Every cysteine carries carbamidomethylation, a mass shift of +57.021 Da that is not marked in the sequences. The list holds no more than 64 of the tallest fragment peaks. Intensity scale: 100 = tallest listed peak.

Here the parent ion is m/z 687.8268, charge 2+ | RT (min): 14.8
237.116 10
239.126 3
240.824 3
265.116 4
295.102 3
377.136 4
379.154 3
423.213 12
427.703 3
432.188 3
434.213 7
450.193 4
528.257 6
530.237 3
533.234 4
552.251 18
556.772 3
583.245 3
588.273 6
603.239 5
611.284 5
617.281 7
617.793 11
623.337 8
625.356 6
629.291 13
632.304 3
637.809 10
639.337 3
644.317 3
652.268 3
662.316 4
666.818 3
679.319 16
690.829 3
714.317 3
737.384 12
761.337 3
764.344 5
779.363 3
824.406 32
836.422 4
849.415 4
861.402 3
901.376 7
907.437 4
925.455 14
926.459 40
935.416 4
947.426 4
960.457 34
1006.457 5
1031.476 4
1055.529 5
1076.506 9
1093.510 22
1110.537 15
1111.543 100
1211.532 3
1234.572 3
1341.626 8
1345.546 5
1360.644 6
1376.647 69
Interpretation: TYGQTSNTVFEK (highly likely, 90%)
Chemical formula: C60H91N15O22; Share of listed intensity explained: 25%; Cleavages seen: 6 of 11; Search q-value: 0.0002; Source protein: ATP synthase subunit gamma (PDIGIT_LOCUS2127, A0A9W4U644); Taxon: Periconia digitata; Neutral mass: 1373.639 Da; Residues whose order the peaks leave open: T1-Y2, G3-Q4, T8-V9, F10-K12
Peak assignments: y3 at 423.213 | y5 at 623.337 | y6 at 737.384 | y7 at 824.406 | y8 at 925.455 | y10 at 1110.537 | b2 at 265.116 | b4 at 450.193 | y8-18 at 907.437 | y10-17 at 1093.510 | b4-18 at 432.188 | b5-18 at 533.234 | b9-17 at 935.416 | b11-17 at 1211.532 | parent-17^2 at 679.319

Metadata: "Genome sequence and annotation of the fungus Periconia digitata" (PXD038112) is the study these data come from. Sample source (organism): Periconia digitata. The proteins had been digested by trypsin. The experiment used timsTOF Pro as its mass spectrometer.